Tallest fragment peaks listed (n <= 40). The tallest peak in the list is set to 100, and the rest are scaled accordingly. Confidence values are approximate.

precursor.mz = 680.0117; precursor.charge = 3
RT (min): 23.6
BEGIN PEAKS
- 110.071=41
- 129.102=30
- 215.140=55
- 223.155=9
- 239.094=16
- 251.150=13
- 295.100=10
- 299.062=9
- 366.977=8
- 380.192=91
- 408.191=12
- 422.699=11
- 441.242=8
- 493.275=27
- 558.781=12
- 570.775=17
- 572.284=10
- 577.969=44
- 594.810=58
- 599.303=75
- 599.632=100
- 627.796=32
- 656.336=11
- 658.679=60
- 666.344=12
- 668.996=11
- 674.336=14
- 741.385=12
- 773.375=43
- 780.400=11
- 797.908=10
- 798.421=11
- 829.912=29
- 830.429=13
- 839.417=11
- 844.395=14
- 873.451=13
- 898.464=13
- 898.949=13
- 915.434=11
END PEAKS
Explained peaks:
599.632,y15^3 iso1
380.192,b3
599.303,y15^3
658.679,parent-CH4SO^3
215.140,a2
773.375,y13^2
110.071,imm(H)
627.796,y11^2
129.102,y1-H2O
829.912,y14^2
493.275,b4
570.775,y10^2
674.336,parent-NH3^3
844.395,y7
251.150,internal HL
898.464,b7
408.191,y3
666.344,b11^2
780.400,y7-CH4SO
422.699,y7^2
915.434,y8
656.336,b5
223.155,internal HL-CO
Sequences that fit:
- IEHLYKNPQAHIEGNM(+15.99)K (confident, 99%)
Modified residues: oxidation on M16 | Molecular formula: C89H140N26O27S | Precursor error: +1.5 ppm | Share of listed intensity explained: 73% | Bond coverage: 10 of 16 | Stretches of unproven order: I1-E2, P8-Q9, I12-G14, N15-K17

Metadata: Sampled organism(s): Homo sapiens. The proteins were cleaved with trypsin. The data were collected using HCD fragmentation.